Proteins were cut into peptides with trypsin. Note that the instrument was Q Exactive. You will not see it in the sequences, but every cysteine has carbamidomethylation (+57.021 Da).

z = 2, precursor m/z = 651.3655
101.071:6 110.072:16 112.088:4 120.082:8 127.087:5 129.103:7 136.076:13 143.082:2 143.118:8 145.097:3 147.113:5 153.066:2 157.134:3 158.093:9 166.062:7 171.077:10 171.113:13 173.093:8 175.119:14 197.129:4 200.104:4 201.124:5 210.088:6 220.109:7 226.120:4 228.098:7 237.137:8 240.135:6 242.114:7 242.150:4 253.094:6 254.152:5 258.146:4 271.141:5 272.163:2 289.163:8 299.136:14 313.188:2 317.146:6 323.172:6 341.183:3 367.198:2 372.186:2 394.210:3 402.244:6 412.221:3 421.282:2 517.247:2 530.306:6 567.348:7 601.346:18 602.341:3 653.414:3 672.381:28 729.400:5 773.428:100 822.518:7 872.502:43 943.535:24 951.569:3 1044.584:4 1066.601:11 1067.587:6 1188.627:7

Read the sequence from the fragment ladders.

For precursor m/z 651.3655 and charge 2+: neutral mass 1300.716 Da.

For the y series, read from the C-terminus and start from water plus a proton (19.018):
y1 175.119: +156.101 = R
y 289.163: +114.044 = possibly N, or G + G
y 402.244: +113.081 = L/I
y 530.306: +128.062 = Q
y 601.346: +71.040 = A
y 672.381: +71.035 = A
y 773.428: +101.047 = T
y 872.502: +99.074 = V
y 943.535: +71.033 = A
y 1044.584: +101.049 = T
y 1188.627: +144.043 = a gap (could be G + S, in either order)
What remains between the final y ion and the whole peptide (MH+)? 113.10 = L/I

b series | from N-terminus | start H+ (1.007):
b2 171.113: +170.106 = a gap (could be A + V, or G + L/I, in either order)
b3 258.146: +87.033 = S

Across the two ladders, b 171.113 to the complement of y 1188.627: 57.01 = G

Putting the steps together: LGSTAVTAAQL[114.044 Da]R. This is not a full sequence. Each L may be isoleucine.

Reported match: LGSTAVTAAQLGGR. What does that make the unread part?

114.044 = GG (calculated 114.043)
Its calculated mass is 1300.710 Da, and the precursor gives 1300.716.

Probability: 99%
Annotation: immonium Q = 101.07, immonium R-NH3 = 112.09, int. AA = 143.08, a2 = 143.12, int. TA-CO = 145.10, y1-NH3 = 158.09, b2 = 171.11, int. TA = 173.09, y1 = 175.12, int. AQ = 200.10, int. VT = 201.12, b3-H2O = 240.14, int. QL = 242.15, int. TAV-H2O = 254.15, b3 = 258.15, int. AAQ = 271.14, int. TAV = 272.16, y3 = 289.16, int. AQL = 313.19, int. GSTA = 317.15, b4-H2O = 341.18, int. TAAQ = 372.19, y4 = 402.24, b5-H2O = 412.22, y5 = 530.31, y6 = 601.35, y7 = 672.38, y8 = 773.43, y9 = 872.50, y10 = 943.54, y11 = 1044.58, y13 = 1188.63